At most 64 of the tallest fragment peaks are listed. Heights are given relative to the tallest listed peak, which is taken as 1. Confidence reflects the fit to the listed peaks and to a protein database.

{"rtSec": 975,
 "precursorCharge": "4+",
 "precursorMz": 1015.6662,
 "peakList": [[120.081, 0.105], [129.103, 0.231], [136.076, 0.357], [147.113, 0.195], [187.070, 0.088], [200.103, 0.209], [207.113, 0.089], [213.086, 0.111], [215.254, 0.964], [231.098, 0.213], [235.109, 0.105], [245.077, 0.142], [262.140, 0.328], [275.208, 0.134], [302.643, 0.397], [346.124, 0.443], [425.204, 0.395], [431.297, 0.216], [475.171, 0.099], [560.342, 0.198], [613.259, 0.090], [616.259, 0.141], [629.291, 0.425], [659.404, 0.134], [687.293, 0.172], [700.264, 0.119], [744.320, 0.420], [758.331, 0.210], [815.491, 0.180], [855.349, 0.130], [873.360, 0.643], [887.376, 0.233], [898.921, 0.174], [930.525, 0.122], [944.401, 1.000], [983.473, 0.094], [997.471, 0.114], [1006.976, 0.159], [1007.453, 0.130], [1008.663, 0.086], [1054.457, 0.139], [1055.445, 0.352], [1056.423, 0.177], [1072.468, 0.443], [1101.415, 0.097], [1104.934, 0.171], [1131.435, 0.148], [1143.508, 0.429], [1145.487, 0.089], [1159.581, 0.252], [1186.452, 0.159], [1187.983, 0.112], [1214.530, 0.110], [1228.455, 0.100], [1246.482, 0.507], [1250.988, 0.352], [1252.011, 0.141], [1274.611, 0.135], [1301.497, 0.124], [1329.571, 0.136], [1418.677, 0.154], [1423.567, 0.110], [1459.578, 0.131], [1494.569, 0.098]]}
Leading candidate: KGGDEEAAEEDDPDTTGHPQEYETEDAAQAEDGFYDK (confident, 99%)
Modified residues: none; Molecular formula: C168H239N43O75; Matched intensity: 66%; Bonds covered: 20 of 36; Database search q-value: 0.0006; Protein match: HTH La-type RNA-binding domain-containing protein (LOC100831659, I1I957); Taxon: Brachypodium distachyon; Observed mass: 4058.636 Da; Order not shown by the fragments: K1-E6, E10-D11, P13-E21, Y22-E23, G33-F34
Ions assigned: 120.081: imm F | 129.103: y1-H2O | 136.076: imm Y | 147.113: y1 | 187.070: int(DA) | 200.103: int(AQ) | 213.086: int(DP) | 231.098: int(ET) | 235.109: b5-H2O(2+) | 245.077: int(DE) | 262.140: y2 | 346.124: int(TED) | 425.204: y3 | 475.171: int(ETED) | 616.259: b6 | 629.291: y5 | 687.293: b7 | 744.320: y6 | 758.331: b8 | 855.349: y7-H2O | 873.360: y7 | 887.376: b9 | 944.401: y8 | 1054.457: y9-H2O | 1055.445: y9-NH3 | 1072.468: y9 | 1104.934: b21(2+) | 1131.435: b11 | 1143.508: y10 | 1214.530: y11 | 1228.455: b12-H2O | 1246.482: b12 | 1250.988: b23(2+) | 1301.497: b24(2+) | 1329.571: y12 | 1423.567: b26(2+) | 1494.569: b28(2+)

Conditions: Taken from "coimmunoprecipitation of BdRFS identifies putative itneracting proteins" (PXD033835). Material from Brachypodium distachyon was analysed. Recorded for this sample: material: leaf; health: healthy; extract: co-immunoprecipitation eluate, in-gel trypsin digest. Digestion of the proteins employed trypsin. Peptides were fragmented with HCD and the spectra were recorded on Q Exactive HF.